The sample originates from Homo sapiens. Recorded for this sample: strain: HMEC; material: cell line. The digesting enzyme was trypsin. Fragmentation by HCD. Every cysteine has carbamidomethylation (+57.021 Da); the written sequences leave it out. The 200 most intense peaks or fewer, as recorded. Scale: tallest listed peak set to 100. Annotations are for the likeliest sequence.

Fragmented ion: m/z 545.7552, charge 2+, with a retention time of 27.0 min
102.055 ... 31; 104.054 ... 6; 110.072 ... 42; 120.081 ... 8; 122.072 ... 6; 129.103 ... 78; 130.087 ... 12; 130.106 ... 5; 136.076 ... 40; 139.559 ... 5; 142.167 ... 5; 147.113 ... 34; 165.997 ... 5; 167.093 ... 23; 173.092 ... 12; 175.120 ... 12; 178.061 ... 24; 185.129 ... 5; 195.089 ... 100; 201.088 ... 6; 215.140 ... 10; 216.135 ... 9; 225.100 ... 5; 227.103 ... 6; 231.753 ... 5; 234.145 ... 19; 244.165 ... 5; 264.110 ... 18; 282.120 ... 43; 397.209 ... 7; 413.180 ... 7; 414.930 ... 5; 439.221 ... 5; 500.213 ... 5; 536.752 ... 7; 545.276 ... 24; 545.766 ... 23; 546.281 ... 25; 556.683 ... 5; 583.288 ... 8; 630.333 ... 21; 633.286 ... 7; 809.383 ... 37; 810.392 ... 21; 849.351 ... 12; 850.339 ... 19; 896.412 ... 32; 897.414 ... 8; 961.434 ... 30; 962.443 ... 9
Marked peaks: y(1) = 147.113, y(2) = 234.145, y(3) = 397.209, y(4) = 583.288, y(6) = 809.383, y(7) = 896.412, b(2) = 195.089, b(3) = 282.120, y(1)-H2O = 129.103, y(1)-NH3 = 130.087, y(2)-H2O = 216.135, b(3)-H2O = 264.110, a(2) = 167.093, parent-H2O++ = 536.752, internal HS = 225.100, internal PE = 227.103, internal PEW = 413.180, internal SPEW = 500.213, Imm-E = 102.055, Imm-H = 110.072, Imm-Y = 136.076, y(1)-H2O iso1 = 130.106, y(6) iso1 = 810.392, y(7) iso1 = 897.414
Shortlist:
* GHSPEWYSK [0.99]
Molecular formula: C50H67N13O15; Monoisotopic mass: 1089.4880 Da; Share of listed intensity explained: 67%; Cleavages seen: 6 of 8; Protein match: StAR-related lipid transfer protein 13 (STARD13, Q9Y3M8); Measured neutral mass: 1089.496 Da; Residues whose order the peaks leave open: G1-H2, P4-E5